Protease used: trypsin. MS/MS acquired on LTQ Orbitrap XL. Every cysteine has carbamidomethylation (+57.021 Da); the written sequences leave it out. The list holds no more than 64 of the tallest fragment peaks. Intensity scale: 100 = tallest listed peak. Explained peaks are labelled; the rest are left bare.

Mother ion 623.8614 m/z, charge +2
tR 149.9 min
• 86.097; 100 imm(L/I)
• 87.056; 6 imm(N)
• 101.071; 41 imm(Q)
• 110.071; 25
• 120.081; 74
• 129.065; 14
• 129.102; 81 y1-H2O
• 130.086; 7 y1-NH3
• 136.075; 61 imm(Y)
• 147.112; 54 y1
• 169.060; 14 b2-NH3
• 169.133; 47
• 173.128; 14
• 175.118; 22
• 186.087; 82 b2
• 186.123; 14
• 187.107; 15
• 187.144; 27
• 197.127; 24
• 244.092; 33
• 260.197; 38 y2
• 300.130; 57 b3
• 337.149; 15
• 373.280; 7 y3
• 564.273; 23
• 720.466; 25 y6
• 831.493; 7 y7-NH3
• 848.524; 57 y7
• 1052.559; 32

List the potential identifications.
ANNVQAYILLK 0.99

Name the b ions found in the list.
b2 and b3.

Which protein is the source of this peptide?
Sel1 repeat family protein (PP_4785, Q88DN9), residues 114 to 124.

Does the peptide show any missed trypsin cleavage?
Zero.

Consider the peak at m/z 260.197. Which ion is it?
The ion y2 accounts for m/z 260.197: the last 2 residues (LK), charge 1+.